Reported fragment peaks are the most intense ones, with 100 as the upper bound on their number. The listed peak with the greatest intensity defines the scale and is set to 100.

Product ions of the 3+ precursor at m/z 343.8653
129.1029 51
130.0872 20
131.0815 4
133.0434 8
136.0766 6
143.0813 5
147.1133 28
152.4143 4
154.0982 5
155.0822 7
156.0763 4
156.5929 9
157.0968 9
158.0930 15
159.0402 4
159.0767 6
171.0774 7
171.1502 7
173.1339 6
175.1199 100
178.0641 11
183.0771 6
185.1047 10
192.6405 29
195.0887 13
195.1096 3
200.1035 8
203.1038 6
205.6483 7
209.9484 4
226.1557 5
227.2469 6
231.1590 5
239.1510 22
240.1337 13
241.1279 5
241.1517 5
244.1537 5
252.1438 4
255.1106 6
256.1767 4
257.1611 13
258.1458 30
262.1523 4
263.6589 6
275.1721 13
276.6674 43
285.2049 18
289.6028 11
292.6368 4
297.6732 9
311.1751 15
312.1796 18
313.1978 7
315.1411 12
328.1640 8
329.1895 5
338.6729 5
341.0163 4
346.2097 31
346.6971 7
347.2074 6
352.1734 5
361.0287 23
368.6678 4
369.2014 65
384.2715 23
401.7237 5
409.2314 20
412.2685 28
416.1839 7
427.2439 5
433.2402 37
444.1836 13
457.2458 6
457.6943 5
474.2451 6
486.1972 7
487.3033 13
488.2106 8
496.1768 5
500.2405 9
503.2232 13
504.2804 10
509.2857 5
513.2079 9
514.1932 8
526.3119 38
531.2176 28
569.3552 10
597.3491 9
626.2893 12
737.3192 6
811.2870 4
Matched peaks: {"y1": 147.1133, "y2": 275.1721, "y3": 346.2097, "y4": 433.2402, "y5": 504.2804, "b2": 256.1767, "b3": 313.1978, "b4": 412.2685, "b5": 526.3119, "b5^2": 263.6589, "b6": 597.3491, "y1-H2O": 129.1029, "y1-NH3": 130.0872, "y2-H2O": 257.1611, "y2-NH3": 258.1458, "y9-NH3^2": 457.2458, "b2-NH3": 239.1510, "b5-NH3": 509.2857, "a3": 285.2049, "a4": 384.2715, "a6": 569.3552, "internal RGVN": 427.2439}
Interpretation: VRGVNASAQK, high
Modified residues: none
Formula: C42H76N16O14
Mass error: +1.3 ppm
Matched intensity: 35%
Backbone bonds with an ion: 8 of 9
Protein match: Spectrin beta chain, non-erythrocytic 1 (SPTBN1, Q01082)
Residues: 584-593
Neutral mass: 1028.574 Da
Order not fixed by the main ion series: V1-R2

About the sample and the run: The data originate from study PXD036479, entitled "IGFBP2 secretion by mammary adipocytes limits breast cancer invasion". Species sampled: Homo sapiens. The proteins were cleaved with trypsin. Peptides were fragmented with HCD and the spectra were recorded on Q Exactive HF.